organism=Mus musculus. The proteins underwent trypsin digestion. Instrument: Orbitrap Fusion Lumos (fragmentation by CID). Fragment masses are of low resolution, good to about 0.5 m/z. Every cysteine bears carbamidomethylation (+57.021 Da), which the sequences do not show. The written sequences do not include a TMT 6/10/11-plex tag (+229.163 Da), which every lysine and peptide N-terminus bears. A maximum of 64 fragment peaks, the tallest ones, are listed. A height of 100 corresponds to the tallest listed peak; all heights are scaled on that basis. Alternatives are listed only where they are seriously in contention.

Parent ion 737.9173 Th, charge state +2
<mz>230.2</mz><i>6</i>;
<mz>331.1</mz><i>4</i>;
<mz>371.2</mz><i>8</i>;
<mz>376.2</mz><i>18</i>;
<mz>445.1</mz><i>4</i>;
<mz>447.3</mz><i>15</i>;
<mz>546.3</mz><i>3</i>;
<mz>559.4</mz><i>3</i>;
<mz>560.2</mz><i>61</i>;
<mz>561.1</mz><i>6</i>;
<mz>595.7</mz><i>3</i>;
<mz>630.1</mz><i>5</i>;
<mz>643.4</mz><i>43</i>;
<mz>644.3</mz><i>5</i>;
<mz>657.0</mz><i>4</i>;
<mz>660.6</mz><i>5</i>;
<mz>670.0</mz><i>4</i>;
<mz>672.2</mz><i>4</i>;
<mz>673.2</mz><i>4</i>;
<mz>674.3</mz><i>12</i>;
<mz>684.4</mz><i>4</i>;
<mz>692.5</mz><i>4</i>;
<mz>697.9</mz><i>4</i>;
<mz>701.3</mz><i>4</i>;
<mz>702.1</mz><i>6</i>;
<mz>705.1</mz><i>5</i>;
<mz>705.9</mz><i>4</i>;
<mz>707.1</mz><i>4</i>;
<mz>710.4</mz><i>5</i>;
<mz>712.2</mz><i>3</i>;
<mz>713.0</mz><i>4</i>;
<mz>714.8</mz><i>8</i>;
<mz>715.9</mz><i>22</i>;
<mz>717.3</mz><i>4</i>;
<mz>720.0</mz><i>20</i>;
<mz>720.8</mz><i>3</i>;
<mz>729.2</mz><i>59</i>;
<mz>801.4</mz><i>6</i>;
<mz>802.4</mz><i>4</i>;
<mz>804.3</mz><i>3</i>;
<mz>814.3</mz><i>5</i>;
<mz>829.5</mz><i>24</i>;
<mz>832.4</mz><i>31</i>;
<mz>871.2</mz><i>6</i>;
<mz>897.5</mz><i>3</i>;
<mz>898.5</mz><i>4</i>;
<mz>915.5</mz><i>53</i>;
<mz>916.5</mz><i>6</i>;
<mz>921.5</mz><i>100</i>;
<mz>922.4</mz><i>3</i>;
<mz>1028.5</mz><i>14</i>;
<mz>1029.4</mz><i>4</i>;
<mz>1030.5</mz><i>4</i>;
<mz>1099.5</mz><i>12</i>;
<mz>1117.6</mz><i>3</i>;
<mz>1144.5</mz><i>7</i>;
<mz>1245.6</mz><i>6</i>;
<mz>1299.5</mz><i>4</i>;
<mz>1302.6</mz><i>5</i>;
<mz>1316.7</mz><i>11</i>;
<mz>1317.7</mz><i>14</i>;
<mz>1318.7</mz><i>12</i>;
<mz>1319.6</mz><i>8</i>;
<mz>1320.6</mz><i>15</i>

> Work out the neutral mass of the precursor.
Neutral mass: 1473.820 Da; formula: (m/z − 1.00728) × 2.

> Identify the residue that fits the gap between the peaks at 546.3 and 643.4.
Observed difference: 97.1. Matching residue: proline (P). Residue mass: 97.1.

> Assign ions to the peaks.
b1 331.1 | y1 376.2 | y2 447.3 | y3 546.3 | b3 560.2 | b3 isotope 561.1 | y4 643.4 | y4 isotope 644.3 | b4 674.3 | p-H2O²⁺ 729.2 | y6 801.4 | a6 804.3 | b6-H2O 814.3 | b6 832.4 | y7-H2O 897.5 | y7-NH3 898.5 | y7 915.5 | y7 isotope 916.5 | b8 1028.5 | b8 isotope 1029.4 | b9 1099.5 | y9 1144.5

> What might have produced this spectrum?
TNDNGTPVAK
ID confidence: confident